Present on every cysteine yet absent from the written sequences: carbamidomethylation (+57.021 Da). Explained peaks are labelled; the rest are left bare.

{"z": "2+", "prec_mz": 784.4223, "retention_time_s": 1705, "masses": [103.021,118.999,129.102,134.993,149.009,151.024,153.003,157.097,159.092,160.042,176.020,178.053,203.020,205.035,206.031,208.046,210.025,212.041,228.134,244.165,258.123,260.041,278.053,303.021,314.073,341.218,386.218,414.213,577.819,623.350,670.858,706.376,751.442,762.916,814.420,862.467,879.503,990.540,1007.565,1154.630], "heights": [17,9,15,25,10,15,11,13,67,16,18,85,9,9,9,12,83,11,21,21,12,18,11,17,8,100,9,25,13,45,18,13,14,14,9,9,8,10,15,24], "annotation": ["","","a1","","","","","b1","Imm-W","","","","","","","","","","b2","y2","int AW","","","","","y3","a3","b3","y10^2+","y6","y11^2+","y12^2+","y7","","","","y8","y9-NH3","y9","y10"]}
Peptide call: (carb)-LAWFQQKPGQPPK
Conf.: fairly confident
Modified residues: carbamylation on the N-terminus; Precursor error: -0.4 ppm; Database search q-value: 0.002; Measured neutral mass: 1566.830 Da; Order not shown by the fragments: P8-Q10, P12-K13

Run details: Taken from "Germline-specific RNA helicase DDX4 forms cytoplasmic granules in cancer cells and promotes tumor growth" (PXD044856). The sample was sourced from Homo sapiens. The sample: treatment: anti-DDX4 immunoprecipitation; extract: immunoprecipitate. The proteins underwent trypsin digestion. Data were collected with HCD fragmentation on LTQ Orbitrap Elite.